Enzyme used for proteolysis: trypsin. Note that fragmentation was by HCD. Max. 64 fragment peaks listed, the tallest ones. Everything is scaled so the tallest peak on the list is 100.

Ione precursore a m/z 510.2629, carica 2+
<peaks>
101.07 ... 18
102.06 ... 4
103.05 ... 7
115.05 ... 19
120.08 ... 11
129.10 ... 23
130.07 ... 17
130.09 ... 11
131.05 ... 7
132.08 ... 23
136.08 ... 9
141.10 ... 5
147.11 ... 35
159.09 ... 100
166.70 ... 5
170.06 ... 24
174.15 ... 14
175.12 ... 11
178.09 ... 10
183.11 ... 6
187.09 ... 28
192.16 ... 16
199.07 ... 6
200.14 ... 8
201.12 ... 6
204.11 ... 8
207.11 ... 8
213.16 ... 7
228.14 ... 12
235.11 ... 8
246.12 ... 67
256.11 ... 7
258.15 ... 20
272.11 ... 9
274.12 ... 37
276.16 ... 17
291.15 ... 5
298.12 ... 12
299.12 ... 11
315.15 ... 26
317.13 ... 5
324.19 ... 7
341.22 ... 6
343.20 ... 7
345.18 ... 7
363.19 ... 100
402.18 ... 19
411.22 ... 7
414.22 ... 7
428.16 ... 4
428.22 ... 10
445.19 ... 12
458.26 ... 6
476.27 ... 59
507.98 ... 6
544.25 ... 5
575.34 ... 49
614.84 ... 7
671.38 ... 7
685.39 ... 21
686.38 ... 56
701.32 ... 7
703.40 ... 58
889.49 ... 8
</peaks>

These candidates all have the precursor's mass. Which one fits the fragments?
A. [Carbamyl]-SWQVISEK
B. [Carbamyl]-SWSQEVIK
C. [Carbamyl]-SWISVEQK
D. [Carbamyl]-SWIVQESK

A.

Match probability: 99%
Fragment assignments: 101.07 is imm. Q | 102.06 is imm. E | 103.05 is a1 | 129.10 is y1-H2O | 130.09 is y1-NH3 | 131.05 is b1 | 147.11 is y1 | 159.09 is imm. W | 183.11 is int. IS-H2O | 200.14 is int. QV-CO | 201.12 is int. IS | 213.16 is int. VI | 228.14 is int. QV | 258.15 is y2-H2O | 276.16 is y2 | 299.12 is b2-H2O | 315.15 is int. WQ | 317.13 is b2 | 341.22 is int. QVI | 343.20 is y6-H2O 2+ | 345.18 is y3-H2O | 363.19 is y3 | 414.22 is int. WQV | 428.16 is b3-NH3 | 445.19 is b3 | 458.26 is y4-H2O | 476.27 is y4 | 544.25 is b4 | 575.34 is y5 | 685.39 is y6-H2O | 686.38 is y6-NH3 | 703.40 is y6 | 889.49 is y7